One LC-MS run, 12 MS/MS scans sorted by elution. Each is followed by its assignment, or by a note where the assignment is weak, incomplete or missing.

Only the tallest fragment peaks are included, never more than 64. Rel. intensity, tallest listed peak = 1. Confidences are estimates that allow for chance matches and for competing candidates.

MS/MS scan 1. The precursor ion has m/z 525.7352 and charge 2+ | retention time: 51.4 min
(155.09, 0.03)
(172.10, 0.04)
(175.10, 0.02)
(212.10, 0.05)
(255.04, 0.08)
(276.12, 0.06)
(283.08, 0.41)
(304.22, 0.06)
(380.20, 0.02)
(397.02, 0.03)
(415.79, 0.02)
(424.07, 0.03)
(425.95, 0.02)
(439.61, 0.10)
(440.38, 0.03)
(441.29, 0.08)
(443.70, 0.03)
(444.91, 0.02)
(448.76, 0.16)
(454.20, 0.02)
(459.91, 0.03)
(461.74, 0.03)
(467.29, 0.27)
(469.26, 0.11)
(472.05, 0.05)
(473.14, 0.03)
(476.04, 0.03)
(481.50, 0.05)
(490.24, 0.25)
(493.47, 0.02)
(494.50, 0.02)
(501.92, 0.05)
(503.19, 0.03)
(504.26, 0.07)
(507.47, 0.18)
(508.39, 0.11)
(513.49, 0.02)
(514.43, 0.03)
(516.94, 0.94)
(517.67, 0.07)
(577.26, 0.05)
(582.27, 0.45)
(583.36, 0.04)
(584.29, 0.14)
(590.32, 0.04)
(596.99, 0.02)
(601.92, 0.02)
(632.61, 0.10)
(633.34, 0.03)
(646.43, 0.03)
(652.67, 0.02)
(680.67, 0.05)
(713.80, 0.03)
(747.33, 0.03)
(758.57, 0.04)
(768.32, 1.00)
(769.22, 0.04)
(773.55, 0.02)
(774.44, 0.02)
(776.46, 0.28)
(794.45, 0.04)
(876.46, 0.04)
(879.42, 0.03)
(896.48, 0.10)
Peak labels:
* 175.10 = y1
* 304.22 = y2
* 467.29 = y3
* 582.27 = y4
* 768.32 = y5
* 896.48 = y6
* 448.76 = y6²⁺
* 155.09 = b2
* 283.08 = b3
* 469.26 = b4
* 584.29 = b5
* 747.33 = b6
* 876.46 = b7
* 879.42 = y6-NH3
* 441.29 = a4
* 516.94 = parent-H2O²⁺
* 583.36 = y4 isotope
* 769.22 = y5 isotope
Plausible peptides:
1. [Delta:H(2)C(2)]-AGQWDYER, probability 0.85
2. another sequence or form, probability 0.15
Mods: an acetaldehyde adduct on the N-terminus; Error: -0.8 ppm; Matched intensity: 62%; Precursor neutral mass: 1049.456 Da

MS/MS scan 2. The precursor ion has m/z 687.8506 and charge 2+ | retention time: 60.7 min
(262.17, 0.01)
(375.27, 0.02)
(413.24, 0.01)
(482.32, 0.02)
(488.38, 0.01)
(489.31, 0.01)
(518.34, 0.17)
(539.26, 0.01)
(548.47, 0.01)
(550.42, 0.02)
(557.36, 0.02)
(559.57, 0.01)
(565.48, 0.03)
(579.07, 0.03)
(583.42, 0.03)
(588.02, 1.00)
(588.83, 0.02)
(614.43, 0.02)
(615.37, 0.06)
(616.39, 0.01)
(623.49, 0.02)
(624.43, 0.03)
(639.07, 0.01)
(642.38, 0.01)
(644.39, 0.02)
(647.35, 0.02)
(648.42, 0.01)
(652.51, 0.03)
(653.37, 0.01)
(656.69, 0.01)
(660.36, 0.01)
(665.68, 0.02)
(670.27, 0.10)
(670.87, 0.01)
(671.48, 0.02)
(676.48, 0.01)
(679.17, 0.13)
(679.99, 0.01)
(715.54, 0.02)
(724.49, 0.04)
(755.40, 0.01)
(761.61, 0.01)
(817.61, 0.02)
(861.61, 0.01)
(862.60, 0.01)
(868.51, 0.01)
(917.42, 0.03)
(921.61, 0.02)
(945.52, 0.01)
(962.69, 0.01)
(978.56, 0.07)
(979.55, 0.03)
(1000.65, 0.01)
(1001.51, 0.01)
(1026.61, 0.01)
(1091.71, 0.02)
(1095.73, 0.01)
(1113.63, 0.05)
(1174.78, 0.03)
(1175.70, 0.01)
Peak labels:
* 978.56 = y9
* 1174.78 = y11
* 588.02 = y11²⁺
* 652.51 = y12²⁺
* 715.54 = b7
* 1113.63 = b11
* 579.07 = y11-H2O²⁺
* 679.17 = parent-H2O²⁺
* 979.55 = y9 isotope
* 1175.70 = y11 isotope
Plausible peptides:
1. AEPVGC[Carbamidomethyl]TATILN[Deamidated]K, probability 0.98
Mods: carbamidomethylation on C6 and deamidation on N12; Formula: C58H99N15O21S; Error: +0.4 ppm; Matched intensity: 57%; Precursor neutral mass: 1373.687 Da

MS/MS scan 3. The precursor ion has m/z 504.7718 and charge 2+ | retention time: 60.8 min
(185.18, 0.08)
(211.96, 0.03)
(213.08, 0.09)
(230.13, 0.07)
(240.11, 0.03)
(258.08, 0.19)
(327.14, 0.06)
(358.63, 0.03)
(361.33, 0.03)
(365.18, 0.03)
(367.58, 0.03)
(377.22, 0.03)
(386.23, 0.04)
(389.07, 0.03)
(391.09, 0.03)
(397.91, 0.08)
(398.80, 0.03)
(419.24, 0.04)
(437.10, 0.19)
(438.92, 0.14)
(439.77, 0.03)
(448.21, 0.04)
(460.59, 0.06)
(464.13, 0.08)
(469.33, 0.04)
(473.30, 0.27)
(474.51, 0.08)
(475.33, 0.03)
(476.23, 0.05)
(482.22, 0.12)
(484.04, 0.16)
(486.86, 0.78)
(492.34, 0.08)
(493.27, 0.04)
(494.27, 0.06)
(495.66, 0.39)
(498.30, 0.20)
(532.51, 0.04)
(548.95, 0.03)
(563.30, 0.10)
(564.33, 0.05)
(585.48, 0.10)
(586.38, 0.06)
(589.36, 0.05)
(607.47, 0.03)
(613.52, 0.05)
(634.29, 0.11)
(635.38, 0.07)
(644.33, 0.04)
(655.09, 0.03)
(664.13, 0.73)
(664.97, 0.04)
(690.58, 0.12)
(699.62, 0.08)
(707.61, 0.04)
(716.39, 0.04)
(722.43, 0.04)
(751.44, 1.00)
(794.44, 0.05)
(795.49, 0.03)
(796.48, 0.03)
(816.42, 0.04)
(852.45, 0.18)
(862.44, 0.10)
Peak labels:
* 365.18 = y3
* 494.27 = y4
* 751.44 = y7
* 852.45 = y8
* 258.08 = b2
* 644.33 = b6
* 862.44 = b8
* 476.23 = y4-H2O
* 589.36 = y5-H2O
* 240.11 = b2-H2O
* 327.14 = b3-H2O
* 230.13 = a2
* 495.66 = parent-H2O²⁺
Plausible peptides:
1. [Carbamidomethyl]-VTSGLEFAK, probability 0.80
2. another sequence or form, probability 0.20
Precursor neutral mass: 1007.529 Da

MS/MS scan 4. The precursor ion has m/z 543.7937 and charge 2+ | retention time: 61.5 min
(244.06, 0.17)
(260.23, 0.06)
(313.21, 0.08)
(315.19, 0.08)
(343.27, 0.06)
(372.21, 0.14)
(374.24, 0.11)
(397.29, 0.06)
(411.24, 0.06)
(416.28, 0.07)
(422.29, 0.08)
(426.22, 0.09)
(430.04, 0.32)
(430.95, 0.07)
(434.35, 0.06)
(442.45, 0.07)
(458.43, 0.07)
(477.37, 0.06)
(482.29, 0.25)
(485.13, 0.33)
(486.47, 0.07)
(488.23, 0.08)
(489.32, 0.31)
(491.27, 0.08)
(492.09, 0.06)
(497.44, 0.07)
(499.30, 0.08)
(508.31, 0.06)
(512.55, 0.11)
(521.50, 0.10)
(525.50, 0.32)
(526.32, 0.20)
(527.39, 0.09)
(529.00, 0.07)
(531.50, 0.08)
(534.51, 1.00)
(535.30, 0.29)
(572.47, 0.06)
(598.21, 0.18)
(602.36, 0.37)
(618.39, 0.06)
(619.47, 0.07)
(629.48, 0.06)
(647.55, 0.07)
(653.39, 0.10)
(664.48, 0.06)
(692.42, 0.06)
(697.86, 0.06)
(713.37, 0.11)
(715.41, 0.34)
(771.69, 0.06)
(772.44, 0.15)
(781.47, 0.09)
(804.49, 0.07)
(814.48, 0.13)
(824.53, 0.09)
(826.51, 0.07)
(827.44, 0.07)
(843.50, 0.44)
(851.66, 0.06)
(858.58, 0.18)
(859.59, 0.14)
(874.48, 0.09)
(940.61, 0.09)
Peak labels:
* 260.23 = y2
* 374.24 = y3
* 489.32 = y4
* 602.36 = y5
* 715.41 = y6
* 843.50 = y7
* 422.29 = y7²⁺
* 244.06 = b2
* 372.21 = b3
* 485.13 = b4
* 598.21 = b5
* 713.37 = b6
* 827.44 = b7
* 826.51 = y7-NH3
* 534.51 = parent-H2O²⁺
Plausible peptides:
1. [Carbamidomethyl]-ADQLIDNIK, probability 0.70
2. AD[Carbamidomethyl]QLIDNIK, probability 0.05
3. another sequence or form, probability 0.25
These differ only in where the modification sits.
Precursor neutral mass: 1085.573 Da

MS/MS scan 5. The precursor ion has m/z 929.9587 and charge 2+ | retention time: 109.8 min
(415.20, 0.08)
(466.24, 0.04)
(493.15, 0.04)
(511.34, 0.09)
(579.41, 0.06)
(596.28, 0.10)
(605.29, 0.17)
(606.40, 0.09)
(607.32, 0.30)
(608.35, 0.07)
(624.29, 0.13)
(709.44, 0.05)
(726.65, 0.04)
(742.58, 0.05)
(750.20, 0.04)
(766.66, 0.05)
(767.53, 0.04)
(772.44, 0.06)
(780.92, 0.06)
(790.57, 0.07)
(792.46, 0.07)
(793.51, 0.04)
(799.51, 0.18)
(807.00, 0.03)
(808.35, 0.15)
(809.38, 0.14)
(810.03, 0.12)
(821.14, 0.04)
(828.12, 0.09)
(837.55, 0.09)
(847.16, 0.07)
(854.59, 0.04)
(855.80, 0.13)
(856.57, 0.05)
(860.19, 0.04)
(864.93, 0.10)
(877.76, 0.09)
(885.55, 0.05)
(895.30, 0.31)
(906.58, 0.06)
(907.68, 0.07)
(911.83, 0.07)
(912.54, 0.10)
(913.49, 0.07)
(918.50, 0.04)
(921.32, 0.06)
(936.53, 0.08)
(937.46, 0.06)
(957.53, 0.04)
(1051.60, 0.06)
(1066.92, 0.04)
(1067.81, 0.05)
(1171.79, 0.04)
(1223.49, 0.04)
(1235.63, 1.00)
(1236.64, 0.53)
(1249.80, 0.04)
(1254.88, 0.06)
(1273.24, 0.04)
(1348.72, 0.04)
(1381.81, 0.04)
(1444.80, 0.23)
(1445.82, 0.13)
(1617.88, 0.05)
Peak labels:
* 605.29 = y5
* 936.53 = y8
* 1235.63 = y11
* 1348.72 = y12
* 780.92 = y14²⁺
* 1617.88 = y15
* 511.34 = b5
* 624.29 = b6
* 792.46 = b8
* 918.50 = y8-H2O
* 607.32 = b6-NH3
* 596.28 = a6
* 608.35 = b6-NH3 isotope
* 793.51 = b8 isotope
* 937.46 = y8 isotope
* 1236.64 = y11 isotope
Plausible peptides:
1. [Carbamidomethyl]-LAGPDIPAMPYAPTMEK, probability 0.35
2. another sequence or form, probability 0.65
Precursor neutral mass: 1857.903 Da

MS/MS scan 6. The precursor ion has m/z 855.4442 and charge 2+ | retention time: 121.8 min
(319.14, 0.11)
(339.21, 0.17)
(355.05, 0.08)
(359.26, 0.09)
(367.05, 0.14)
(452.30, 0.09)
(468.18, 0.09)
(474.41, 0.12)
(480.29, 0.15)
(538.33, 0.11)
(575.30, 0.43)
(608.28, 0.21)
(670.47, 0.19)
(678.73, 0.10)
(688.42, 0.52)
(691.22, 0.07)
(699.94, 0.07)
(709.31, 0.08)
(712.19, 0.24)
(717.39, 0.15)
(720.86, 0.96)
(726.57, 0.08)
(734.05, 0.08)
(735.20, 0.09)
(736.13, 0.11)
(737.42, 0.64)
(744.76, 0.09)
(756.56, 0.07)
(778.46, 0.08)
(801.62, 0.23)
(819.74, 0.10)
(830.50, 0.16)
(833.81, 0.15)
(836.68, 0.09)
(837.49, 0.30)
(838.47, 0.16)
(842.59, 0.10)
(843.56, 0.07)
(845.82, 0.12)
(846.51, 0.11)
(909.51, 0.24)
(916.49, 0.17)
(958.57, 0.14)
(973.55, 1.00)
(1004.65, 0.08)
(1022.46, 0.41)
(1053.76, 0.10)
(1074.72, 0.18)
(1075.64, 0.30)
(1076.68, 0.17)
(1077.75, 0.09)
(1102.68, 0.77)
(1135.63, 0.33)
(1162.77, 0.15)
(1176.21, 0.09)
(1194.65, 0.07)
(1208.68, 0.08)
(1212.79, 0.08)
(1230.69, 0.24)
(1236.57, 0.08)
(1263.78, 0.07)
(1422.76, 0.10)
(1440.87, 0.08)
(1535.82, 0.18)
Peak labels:
* 359.26 = y3
* 474.41 = y4
* 575.30 = y5
* 688.42 = y6
* 801.62 = y7
* 916.49 = y8
* 973.55 = y9
* 1102.68 = y10
* 1230.69 = y11
* 1440.87 = y13
* 720.86 = y13²⁺
* 778.46 = y14²⁺
* 480.29 = b5
* 608.28 = b6
* 737.42 = b7
* 909.51 = b9
* 1022.46 = b10
* 1135.63 = b11
* 1236.57 = b12
* 1422.76 = b14
* 1535.82 = b15
* 670.47 = y6-H2O
* 1212.79 = y11-H2O
* 1004.65 = b10-H2O
* 339.21 = a4
* 452.30 = a5
* 709.31 = a7
* 1208.68 = a12
* 846.51 = parent-H2O²⁺
Plausible peptides:
1. [Delta:H(2)C(2)]-AGDPLQEGDIITDAIR, probability 0.90
Mods: an acetaldehyde adduct on the N-terminus; Error: +6.2 ppm; Matched intensity: 65%; Precursor neutral mass: 1708.874 Da

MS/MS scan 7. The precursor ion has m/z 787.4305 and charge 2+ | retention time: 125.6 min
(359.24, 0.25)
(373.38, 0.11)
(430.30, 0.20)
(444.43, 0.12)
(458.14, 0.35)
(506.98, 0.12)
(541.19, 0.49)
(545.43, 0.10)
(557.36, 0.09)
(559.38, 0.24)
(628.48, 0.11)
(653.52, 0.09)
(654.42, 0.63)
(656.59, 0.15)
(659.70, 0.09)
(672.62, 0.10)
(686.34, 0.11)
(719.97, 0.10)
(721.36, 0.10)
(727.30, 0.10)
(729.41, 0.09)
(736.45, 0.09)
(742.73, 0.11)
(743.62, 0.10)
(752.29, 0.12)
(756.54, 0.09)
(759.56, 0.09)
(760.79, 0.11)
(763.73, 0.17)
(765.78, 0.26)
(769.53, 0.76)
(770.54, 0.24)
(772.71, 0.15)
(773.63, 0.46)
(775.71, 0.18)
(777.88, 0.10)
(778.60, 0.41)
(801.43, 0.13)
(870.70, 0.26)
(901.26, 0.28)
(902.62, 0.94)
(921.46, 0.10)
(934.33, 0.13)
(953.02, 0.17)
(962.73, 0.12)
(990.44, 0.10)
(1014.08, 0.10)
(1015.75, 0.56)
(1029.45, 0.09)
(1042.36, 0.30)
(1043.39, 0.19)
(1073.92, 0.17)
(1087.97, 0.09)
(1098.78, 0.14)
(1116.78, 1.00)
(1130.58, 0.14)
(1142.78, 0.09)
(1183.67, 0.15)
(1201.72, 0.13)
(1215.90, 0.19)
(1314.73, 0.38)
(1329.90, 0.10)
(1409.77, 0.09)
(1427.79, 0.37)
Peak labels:
* 373.38 = y3
* 444.43 = y4
* 545.43 = y5
* 659.70 = y6
* 773.63 = y7
* 902.62 = y8
* 1015.75 = y9
* 1116.78 = y10
* 1215.90 = y11
* 1329.90 = y12
* 359.24 = b3
* 458.14 = b4
* 559.38 = b5
* 672.62 = b6
* 801.43 = b7
* 1029.45 = b9
* 1130.58 = b10
* 1201.72 = b11
* 1314.73 = b12
* 1427.79 = b13
* 756.54 = y7-NH3
* 1098.78 = y10-H2O
* 541.19 = b5-H2O
* 654.42 = b6-H2O
* 1183.67 = b11-H2O
* 1409.77 = b13-H2O
* 430.30 = a4
* 778.60 = parent-H2O²⁺
Plausible peptides:
1. [Delta:H(2)C(2)]-AFNVTLENNTALLK, probability 0.90
Mods: an acetaldehyde adduct on the N-terminus; Error: -3.0 ppm; Matched intensity: 59%; Precursor neutral mass: 1572.846 Da

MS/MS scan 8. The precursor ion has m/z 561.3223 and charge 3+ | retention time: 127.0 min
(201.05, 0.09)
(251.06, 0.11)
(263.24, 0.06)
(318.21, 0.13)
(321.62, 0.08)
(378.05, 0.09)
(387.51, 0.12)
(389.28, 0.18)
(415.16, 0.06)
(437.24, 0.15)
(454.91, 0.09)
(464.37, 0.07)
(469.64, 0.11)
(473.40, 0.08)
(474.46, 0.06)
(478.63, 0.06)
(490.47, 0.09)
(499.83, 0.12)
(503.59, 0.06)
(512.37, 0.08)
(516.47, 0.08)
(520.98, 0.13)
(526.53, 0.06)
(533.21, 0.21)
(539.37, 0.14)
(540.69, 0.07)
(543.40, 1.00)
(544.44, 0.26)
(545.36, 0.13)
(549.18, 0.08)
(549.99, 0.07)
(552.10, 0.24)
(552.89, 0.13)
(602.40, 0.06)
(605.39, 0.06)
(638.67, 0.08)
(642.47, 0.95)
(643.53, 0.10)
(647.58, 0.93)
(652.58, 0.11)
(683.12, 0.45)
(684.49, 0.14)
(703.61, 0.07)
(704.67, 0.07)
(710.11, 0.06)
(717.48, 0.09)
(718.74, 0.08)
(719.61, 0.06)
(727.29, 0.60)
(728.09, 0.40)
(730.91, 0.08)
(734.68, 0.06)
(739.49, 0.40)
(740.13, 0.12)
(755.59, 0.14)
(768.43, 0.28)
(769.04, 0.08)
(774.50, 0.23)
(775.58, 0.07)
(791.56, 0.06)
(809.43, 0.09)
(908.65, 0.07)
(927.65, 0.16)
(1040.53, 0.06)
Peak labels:
* 545.36 = y5
* 642.47 = y6
* 755.59 = y7
* 499.83 = y9²⁺
* 647.58 = y12²⁺
* 683.12 = y13²⁺
* 739.49 = y14²⁺
* 318.21 = b3
* 389.28 = b4
* 684.49 = b7
* 927.65 = b9
* 464.37 = b9²⁺
* 1040.53 = b10
* 520.98 = b10²⁺
* 768.43 = b15²⁺
* 710.11 = b14-H2O²⁺
* 643.53 = y6 isotope
Plausible peptides:
1. GFLAPVVNELPIEGVK, probability 0.99
Mods: none; Formula: C79H128N18O22; Error: +0.0 ppm; Matched intensity: 42%; Precursor neutral mass: 1680.945 Da

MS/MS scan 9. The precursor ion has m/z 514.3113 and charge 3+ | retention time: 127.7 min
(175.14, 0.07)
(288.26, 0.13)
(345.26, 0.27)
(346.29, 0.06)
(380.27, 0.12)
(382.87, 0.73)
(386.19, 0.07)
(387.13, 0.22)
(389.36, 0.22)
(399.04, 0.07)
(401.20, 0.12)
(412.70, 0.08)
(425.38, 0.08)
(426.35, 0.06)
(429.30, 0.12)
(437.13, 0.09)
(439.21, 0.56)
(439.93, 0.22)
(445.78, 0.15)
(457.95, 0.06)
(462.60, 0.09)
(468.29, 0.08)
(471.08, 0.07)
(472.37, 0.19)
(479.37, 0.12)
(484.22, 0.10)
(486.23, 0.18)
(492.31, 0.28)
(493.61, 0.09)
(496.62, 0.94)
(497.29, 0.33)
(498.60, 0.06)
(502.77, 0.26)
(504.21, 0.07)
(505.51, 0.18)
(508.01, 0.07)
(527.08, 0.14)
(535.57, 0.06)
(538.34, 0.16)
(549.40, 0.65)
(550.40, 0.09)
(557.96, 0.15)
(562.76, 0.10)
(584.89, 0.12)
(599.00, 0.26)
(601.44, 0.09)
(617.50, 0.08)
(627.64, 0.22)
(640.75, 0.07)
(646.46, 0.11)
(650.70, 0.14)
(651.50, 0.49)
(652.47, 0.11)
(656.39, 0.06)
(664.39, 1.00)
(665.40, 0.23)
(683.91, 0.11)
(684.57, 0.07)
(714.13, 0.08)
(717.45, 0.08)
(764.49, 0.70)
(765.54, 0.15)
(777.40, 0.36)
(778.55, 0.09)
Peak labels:
* 175.14 = y1
* 288.26 = y2
* 345.26 = y3
* 492.31 = y4
* 549.40 = y5
* 664.39 = y6
* 777.40 = y7
* 389.36 = y7²⁺
* 445.78 = y8²⁺
* 425.38 = b4
* 538.34 = b5
* 651.50 = b6
* 764.49 = b7
* 382.87 = b7²⁺
* 439.21 = b8²⁺
* 496.62 = b9²⁺
* 599.00 = b11²⁺
* 627.64 = b12²⁺
* 683.91 = b13²⁺
* 550.40 = y5 isotope
* 652.47 = b6 isotope
* 665.40 = y6 isotope
* 765.54 = b7 isotope
* 778.55 = y7 isotope
Plausible peptides:
1. [Carbamidomethyl]-KPAALIILDGFGLR, probability 0.50
2. K[Carbamidomethyl]PAALIILDGFGLR, probability 0.05
3. another sequence or form, probability 0.45
These differ only in where the modification sits.
Precursor neutral mass: 1539.912 Da

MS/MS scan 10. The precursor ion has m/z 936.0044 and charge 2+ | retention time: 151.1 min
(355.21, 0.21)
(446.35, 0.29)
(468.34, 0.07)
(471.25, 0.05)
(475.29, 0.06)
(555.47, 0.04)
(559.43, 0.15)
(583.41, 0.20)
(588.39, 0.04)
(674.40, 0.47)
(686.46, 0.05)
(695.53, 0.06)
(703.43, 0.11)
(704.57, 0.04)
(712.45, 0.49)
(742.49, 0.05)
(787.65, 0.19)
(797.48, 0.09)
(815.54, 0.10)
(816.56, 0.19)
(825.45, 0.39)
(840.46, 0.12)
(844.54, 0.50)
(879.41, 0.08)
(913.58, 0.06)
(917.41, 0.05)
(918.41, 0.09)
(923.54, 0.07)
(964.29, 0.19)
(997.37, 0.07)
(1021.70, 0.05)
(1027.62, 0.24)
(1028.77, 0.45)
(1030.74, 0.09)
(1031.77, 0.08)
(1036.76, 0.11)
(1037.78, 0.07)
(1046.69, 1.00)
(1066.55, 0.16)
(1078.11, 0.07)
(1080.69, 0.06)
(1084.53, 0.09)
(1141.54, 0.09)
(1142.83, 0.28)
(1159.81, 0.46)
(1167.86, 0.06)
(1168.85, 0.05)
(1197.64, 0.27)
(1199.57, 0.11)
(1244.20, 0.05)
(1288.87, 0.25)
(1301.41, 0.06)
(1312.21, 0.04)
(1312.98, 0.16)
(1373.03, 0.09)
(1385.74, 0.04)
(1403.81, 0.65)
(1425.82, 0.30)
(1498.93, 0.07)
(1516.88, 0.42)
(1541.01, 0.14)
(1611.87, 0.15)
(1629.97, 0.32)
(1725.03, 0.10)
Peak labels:
* 446.35 = y4
* 559.43 = y5
* 674.40 = y6
* 787.65 = y7
* 844.54 = y8
* 1046.69 = y10
* 1159.81 = y11
* 1288.87 = y12
* 1403.81 = y13
* 1516.88 = y14
* 1629.97 = y15
* 815.54 = y15²⁺
* 355.21 = b3
* 468.34 = b4
* 583.41 = b5
* 712.45 = b6
* 825.45 = b7
* 1027.62 = b9
* 1084.53 = b10
* 1197.64 = b11
* 1425.82 = b13
* 1541.01 = b14
* 1611.87 = b15
* 1725.03 = b16
* 913.58 = y9-H2O
* 1385.74 = y13-H2O
* 1498.93 = y14-H2O
* 695.53 = b6-NH3
* 923.54 = b8-NH3
* 1066.55 = b10-H2O
* 555.47 = a5
* 797.48 = a7
Plausible peptides:
1. [Carbamidomethyl]-IAILDEIDSGLDIDALK, probability 0.75
2. another sequence or form, probability 0.25
Precursor neutral mass: 1869.994 Da

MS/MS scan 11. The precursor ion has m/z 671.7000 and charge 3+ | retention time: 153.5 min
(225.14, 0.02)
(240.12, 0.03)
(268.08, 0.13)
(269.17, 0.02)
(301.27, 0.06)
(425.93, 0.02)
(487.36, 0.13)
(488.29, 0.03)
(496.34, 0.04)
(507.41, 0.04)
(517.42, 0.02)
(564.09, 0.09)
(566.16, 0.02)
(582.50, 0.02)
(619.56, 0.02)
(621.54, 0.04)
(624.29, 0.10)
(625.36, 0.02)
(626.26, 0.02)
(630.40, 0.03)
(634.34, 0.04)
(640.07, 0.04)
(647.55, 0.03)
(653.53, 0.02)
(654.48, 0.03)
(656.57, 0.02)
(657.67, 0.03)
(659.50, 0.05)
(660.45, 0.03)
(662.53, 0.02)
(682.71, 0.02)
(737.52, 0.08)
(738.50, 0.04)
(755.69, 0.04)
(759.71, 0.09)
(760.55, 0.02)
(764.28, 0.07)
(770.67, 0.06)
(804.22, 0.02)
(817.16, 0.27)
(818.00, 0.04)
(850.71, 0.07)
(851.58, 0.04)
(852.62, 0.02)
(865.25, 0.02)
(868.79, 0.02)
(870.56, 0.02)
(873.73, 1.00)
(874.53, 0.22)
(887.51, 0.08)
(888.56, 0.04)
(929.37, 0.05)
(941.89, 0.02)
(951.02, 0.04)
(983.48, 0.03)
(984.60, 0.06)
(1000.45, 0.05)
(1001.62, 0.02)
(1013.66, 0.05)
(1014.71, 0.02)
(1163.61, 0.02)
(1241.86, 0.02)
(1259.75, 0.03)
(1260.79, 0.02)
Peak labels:
* 301.27 = y3
* 487.36 = y4
* 624.29 = y5
* 737.52 = y6
* 850.71 = y7
* 425.93 = y7²⁺
* 1013.66 = y8
* 507.41 = y8²⁺
* 564.09 = y9²⁺
* 621.54 = y10²⁺
* 759.71 = y12²⁺
* 817.16 = y13²⁺
* 873.73 = y14²⁺
* 268.08 = b2
* 496.34 = b4
* 659.50 = b5
* 887.51 = b7
* 1163.61 = b9
* 582.50 = b9²⁺
* 870.56 = b7-NH3
* 1259.75 = b10-NH3
* 488.29 = y4 isotope
* 625.36 = y5 isotope
* 738.50 = y6 isotope
* 851.58 = y7 isotope
* 888.56 = b7 isotope
* 1014.71 = y8 isotope
* 1260.79 = b10-NH3 isotope
Plausible peptides:
1. [Delta:H(2)C(2)]-LQLDYLDLYLIHWPGK, probability 0.85
2. another sequence or form, probability 0.15
Mods: an acetaldehyde adduct on the N-terminus; Error: +0.5 ppm; Matched intensity: 67%; Precursor neutral mass: 2012.078 Da

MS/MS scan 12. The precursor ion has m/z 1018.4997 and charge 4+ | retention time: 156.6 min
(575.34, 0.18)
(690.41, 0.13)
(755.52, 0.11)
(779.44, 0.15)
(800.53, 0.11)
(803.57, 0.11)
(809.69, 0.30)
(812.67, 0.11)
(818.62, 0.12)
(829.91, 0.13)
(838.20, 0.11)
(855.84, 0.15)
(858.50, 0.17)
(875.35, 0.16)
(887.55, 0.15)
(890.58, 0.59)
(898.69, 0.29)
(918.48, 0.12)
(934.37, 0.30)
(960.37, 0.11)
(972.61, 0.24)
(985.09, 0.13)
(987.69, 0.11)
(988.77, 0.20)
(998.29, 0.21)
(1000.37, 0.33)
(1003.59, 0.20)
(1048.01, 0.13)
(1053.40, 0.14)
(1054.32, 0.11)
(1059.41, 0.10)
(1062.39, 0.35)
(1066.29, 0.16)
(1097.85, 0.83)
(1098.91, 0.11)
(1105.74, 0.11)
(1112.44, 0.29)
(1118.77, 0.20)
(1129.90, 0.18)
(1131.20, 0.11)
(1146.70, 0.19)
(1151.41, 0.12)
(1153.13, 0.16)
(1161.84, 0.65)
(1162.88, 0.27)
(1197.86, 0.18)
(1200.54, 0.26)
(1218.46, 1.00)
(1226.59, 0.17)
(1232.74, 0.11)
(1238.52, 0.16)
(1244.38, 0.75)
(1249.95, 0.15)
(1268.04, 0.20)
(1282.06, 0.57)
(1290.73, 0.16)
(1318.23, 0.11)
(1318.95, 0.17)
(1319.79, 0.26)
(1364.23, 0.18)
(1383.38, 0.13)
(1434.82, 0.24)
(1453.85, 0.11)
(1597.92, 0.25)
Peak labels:
* 934.37 = y20²⁺
* 1062.39 = y22²⁺
* 1097.85 = y23²⁺
* 1161.84 = y24²⁺
* 1218.46 = y25²⁺
* 1268.04 = y26²⁺
* 1318.95 = y27²⁺
* 1383.38 = y28²⁺
* 960.37 = y29³⁺
* 1244.38 = y37³⁺
* 1282.06 = y38³⁺
* 858.50 = b8
* 1434.82 = b28-H2O²⁺
Plausible peptides:
1. NLLMESGLYTAIETVIQAQQAAATAAIISSTAASHTHDGN[Deamidated], probability 0.70
2. NLLMESGLYTAIETVIQAQQ[Deamidated]AAATAAIISSTAASHTHDGN, probability 0.05
3. another sequence or form, probability 0.25
These differ only in where the modification sits.
Precursor neutral mass: 4069.970 Da

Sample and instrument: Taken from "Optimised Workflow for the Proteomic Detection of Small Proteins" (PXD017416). In terms of species, the sample is from Bacillus subtilis subsp. subtilis str. 168. Experimental condition: strain: 168 trp+; material: cells; extract: trypsin digest; method: LTQ Orbitrap Elite, CID. The protein sample was treated with trypsin for digestion. Precursors were fragmented using CID. Expect fragment mass errors of up to 0.5 m/z.